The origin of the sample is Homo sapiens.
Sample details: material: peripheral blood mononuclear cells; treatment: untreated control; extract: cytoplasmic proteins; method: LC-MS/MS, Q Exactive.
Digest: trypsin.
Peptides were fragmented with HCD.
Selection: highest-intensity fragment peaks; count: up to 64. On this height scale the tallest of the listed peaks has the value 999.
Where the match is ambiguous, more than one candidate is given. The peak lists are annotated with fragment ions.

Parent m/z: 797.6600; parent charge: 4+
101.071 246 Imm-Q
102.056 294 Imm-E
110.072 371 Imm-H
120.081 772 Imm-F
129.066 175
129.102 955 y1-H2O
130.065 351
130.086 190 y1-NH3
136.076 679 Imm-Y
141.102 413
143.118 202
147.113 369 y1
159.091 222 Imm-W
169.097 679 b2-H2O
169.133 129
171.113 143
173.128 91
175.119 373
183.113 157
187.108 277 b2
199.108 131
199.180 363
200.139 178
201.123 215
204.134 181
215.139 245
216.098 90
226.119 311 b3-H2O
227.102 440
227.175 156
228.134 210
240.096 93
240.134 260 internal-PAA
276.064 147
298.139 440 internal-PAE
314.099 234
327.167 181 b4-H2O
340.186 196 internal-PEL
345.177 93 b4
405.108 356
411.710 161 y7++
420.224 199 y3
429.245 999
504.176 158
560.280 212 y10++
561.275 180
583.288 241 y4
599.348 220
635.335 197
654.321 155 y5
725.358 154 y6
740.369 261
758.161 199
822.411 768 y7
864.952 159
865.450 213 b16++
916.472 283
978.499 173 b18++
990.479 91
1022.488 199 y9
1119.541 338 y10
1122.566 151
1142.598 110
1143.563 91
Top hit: VSGTVQ(+0.98)QLPAVHHVFQPELPAEPAAYWSK 30%; VSGTVQQLPAVHHVFQ(+0.98)PELPAEPAAYWSK 30%; VSGTVQQ(+0.98)LPAVHHVFQPELPAEPAAYWSK 25%
Taxon: Homo sapiens
Neutral mass: 3186.611 Da